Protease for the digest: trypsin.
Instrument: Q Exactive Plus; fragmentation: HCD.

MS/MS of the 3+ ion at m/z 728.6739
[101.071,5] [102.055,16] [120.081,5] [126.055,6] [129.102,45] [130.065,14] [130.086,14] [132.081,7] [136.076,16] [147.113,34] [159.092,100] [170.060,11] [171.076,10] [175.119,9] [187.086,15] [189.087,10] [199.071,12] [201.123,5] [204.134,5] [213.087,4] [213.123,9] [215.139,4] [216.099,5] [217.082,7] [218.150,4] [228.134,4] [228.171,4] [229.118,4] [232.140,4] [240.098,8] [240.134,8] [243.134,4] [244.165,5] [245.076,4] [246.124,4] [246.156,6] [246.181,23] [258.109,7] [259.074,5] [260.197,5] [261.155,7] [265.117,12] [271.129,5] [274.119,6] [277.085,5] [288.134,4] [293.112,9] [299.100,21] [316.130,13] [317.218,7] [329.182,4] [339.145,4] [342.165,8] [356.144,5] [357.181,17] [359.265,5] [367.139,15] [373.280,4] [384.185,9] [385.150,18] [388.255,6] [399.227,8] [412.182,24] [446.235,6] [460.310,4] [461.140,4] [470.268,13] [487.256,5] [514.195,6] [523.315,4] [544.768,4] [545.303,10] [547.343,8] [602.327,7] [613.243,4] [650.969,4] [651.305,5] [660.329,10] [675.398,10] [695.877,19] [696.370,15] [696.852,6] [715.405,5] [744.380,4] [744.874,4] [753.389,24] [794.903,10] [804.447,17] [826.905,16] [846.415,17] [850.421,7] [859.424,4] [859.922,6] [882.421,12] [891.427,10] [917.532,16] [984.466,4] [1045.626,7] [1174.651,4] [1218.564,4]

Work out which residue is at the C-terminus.
K (lysine).

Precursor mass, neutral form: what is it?
2183.000 Da, i.e. (m/z − 1.00728) × 3.

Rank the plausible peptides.
ESWEM[Oxidation]N[Deamidated]SEEKLEQSTIVK, probability 0.95

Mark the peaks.
imm. Q 101.07
a1 102.06
y1-H2O 129.10
y1-NH3 130.09
y1 147.11
imm. W 159.09
a2 189.09
b2-H2O 199.07
int. TI 215.14
int. QS 216.10
b2 217.08
y2-H2O 228.17
int. EQ-H2O 240.10
int. LE 243.13
int. SW-CO 246.12
y2 246.18
int. EQ 258.11
int. EM[Oxidation]-H2O 259.07
int. SW 274.12
int. EM[Oxidation] 277.09
int. WE-CO 288.13
int. WE 316.13
y3 359.27
b3-H2O 385.15
y4 460.31
b4-H2O 514.20
y9++ 523.32
y5 547.34
y6 675.40
y12++ 695.88
y13-H2O++ 744.38
y13-NH3++ 744.87
y13++ 753.39
y14-CH4SO++ 794.90
y7 804.45
y14++ 826.91
y15-CH4SO++ 859.42
y15-CH4SO++ M+1 859.92
y15-H2O++ 882.42
y15++ 891.43
y8 917.53
y16++ 984.47
y9 1045.63

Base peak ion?
At m/z 159.092: imm. W, corresponding to the immonium ion of tryptophan.

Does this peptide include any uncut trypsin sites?
1, on the C-terminal side of K10.

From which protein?
Peptidyl-prolyl cis-trans isomerase FKBP4 (FKBP4, Q02790), residues 257 to 274.

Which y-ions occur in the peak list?
y1, y2, y3, y4, y5, y6, y7, y8, y9, y12, y13, y14, y15 and y16.